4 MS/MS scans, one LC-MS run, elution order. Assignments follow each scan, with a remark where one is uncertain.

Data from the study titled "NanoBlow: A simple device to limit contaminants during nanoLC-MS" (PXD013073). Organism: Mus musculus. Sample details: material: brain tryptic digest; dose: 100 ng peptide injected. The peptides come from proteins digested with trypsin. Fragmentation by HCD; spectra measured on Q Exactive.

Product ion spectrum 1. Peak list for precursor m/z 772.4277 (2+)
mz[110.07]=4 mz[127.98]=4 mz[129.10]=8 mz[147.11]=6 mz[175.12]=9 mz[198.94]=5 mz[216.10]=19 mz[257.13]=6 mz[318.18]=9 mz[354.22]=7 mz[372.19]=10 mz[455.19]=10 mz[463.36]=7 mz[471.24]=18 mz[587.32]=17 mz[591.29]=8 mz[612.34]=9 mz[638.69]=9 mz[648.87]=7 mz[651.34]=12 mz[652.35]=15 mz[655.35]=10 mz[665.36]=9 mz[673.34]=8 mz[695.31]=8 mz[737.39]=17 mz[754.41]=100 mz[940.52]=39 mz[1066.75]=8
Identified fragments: nothing assigned
Candidate: no reliable match

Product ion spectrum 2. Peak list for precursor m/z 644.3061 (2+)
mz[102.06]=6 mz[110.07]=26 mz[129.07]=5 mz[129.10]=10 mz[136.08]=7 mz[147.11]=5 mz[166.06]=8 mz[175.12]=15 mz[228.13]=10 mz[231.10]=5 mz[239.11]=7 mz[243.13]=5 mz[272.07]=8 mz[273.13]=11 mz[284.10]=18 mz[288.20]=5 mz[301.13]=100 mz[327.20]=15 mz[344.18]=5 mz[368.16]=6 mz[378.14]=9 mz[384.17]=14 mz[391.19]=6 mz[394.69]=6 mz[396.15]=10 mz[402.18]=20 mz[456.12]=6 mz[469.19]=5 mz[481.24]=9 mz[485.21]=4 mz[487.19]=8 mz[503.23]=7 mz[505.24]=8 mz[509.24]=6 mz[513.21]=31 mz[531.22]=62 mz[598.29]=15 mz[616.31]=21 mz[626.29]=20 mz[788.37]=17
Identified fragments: nothing assigned
Candidate: not identified

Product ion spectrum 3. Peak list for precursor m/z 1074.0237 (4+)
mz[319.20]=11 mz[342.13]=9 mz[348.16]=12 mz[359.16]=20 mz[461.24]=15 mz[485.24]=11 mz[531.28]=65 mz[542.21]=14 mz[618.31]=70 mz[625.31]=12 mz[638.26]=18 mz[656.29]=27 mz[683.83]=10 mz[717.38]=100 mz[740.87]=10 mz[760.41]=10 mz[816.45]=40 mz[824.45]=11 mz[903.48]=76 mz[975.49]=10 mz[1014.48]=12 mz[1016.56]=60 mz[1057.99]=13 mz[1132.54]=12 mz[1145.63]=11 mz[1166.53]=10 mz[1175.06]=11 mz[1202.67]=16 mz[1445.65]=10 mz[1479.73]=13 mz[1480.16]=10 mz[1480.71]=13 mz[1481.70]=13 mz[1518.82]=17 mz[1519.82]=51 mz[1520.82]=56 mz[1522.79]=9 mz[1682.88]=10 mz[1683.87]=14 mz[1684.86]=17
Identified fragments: nothing assigned
Candidate: not identified

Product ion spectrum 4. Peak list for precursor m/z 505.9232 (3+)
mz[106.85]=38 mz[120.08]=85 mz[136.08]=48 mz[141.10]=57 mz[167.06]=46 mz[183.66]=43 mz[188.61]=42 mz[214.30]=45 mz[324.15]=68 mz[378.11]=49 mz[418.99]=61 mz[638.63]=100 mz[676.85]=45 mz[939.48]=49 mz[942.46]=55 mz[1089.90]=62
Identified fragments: nothing assigned
Candidate: no confident match